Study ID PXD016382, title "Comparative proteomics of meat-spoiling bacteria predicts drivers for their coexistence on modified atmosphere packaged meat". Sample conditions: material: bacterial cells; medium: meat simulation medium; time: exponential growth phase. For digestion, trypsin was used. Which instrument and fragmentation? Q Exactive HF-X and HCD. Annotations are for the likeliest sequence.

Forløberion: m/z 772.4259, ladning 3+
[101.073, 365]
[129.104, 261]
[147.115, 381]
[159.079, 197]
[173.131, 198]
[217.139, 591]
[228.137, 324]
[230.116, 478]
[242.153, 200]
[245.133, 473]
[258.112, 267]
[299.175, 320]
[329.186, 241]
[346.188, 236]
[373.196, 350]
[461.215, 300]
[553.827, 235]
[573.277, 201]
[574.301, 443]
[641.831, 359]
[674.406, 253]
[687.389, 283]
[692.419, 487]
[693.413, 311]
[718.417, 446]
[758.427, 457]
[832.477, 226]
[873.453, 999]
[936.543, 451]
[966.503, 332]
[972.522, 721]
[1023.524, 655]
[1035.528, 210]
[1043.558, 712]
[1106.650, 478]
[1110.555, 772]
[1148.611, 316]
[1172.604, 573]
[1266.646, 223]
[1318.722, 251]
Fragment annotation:
147.115,y1 +K
966.503,y9
1023.524,y10 +G
1110.555,y11 +S
1266.646,y13 +GV
692.419,b6
936.543,b8 +PF
1106.650,b10 +IG
553.827,b10^2
129.104,y1-H2O
674.406,b6-H2O
329.186,int. QSL
101.073,imm. Q
Call: LIHQSLPFIGVSGGTDASQFIK
Estimated probability: 90%
Formula: C106H167N27O31
Calculated monoisotopic mass: 2314.2321 Da
Precursor mass error: +10.2 ppm
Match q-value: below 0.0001
Precursor neutral mass: 2314.256 Da
Residues whose order the peaks leave open: L1-L6, P7-F8, G14-I21
Likely interfering peptide: MLQEAVDALIDNGR, 2+, precursor 772.90. Ions: b2 245.133, y3 346.188, b3 373.196, y4 461.215, b5 573.277, y5 574.301, y6 687.389, y7 758.427, y8 873.453, y9 972.522, y10 1043.558, y11 1172.604